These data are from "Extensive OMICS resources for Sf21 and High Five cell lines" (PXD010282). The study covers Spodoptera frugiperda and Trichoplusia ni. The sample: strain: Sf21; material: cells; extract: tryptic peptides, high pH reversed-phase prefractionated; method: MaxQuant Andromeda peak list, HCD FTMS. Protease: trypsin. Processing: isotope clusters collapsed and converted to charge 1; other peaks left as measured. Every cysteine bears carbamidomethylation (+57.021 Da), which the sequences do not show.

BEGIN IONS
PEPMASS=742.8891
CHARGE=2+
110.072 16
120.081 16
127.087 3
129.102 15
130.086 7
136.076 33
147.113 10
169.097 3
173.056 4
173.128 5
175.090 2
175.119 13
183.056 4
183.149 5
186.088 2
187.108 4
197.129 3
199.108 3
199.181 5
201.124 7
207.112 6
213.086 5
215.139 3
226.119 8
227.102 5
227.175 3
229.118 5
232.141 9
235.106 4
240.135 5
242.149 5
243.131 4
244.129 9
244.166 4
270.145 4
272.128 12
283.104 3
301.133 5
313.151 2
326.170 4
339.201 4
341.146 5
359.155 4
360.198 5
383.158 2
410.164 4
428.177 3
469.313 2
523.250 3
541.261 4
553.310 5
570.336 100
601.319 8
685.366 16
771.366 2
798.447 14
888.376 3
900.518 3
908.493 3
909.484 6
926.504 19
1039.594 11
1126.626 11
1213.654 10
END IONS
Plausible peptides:
- N[Deamidated]GVSSLQLDPIQGR: high
PTMs: deamidation on N1
Calculated mass: 1483.7631 Da
Mass error: +0.4 ppm
Explained intensity: 60%
Cleavages seen: 11 of 13
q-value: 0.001
Residues the ladder does not order: N1-G2, P10-I11
Fragment annotation: 175.119 = y1; 232.141 = y2; 360.198 = y3; 570.336 = y5; 685.366 = y6; 798.447 = y7; 926.504 = y8; 1039.594 = y9; 1126.626 = y10; 1213.654 = y11; 173.056 = b2; 272.128 = b3; 359.155 = b4; 553.310 = y5-NH3; 908.493 = y8-H2O; 909.484 = y8-NH3; 341.146 = b4-H2O; 428.177 = b5-H2O; 541.261 = b6-H2O; 244.129 = a3; 169.097 = int(VS-H2O); 173.128 = int(SL-CO); 186.088 = int(QG); 187.108 = int(VS); 201.124 = int(SL); 213.086 = int(DP); 229.118 = int(LD); 242.149 = int(LQ); 326.170 = int(LDP); 339.201 = int(PIQ)